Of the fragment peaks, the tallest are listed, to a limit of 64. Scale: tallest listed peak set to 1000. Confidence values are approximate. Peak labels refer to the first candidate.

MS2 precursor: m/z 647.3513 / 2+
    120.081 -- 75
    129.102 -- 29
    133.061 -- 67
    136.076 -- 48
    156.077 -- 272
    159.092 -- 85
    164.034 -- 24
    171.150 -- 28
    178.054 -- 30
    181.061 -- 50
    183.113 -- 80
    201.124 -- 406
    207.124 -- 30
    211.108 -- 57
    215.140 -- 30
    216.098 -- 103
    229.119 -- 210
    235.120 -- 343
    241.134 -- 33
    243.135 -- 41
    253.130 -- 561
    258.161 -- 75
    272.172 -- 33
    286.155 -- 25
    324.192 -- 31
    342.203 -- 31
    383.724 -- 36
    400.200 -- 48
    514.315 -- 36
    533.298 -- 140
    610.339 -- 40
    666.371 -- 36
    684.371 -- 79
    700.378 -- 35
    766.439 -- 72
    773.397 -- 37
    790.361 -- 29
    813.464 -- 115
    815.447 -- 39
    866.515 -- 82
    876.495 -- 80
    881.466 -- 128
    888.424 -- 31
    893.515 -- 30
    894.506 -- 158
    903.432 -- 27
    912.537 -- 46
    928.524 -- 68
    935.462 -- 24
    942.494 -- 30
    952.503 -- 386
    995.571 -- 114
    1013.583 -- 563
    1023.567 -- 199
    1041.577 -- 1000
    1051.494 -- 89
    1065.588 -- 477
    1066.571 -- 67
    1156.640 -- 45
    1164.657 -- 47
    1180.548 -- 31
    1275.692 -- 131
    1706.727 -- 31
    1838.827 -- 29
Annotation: [(156.077, "y1 +H"), (253.130, "y2 +P"), (400.200, "y3 +F"), (610.339, "y5 +PL"), (766.439, "y6 +R"), (383.724, "y6(2+)"), (881.466, "y7 +D"), (952.503, "y8 +A"), (1065.588, "y9 +L"), (533.298, "y9(2+)"), (1164.657, "y10 +V"), (229.119, "b2 +EV"), (342.203, "b3 +L"), (684.371, "b6 +ADR"), (894.506, "b8 +PL"), (1041.577, "b9 +F"), (235.120, "y2-H2O"), (211.108, "b2-H2O"), (324.192, "b3-H2O"), (876.495, "b8-H2O"), (1023.567, "b9-H2O"), (201.124, "a2"), (866.515, "a8"), (1013.583, "a9"), (514.315, "internal RPLF"), (120.081, "imm. F")]
Peptide matches:
1. EVLADRPLFPH: firm
PTMs: none
Molecular formula: C60H92N16O16
Calculated monoisotopic mass: 1292.6877 Da
Share of listed intensity explained: 75%
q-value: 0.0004
Precursor neutral mass: 1292.688 Da
Specificity: one end was not made by the enzyme

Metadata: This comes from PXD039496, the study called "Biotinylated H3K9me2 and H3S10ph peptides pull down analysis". The sample originates from Mus musculus. Protease used: trypsin. MS instrument: Orbitrap Fusion Lumos. Charge deconvolution was applied to those fragments whose charge was readable.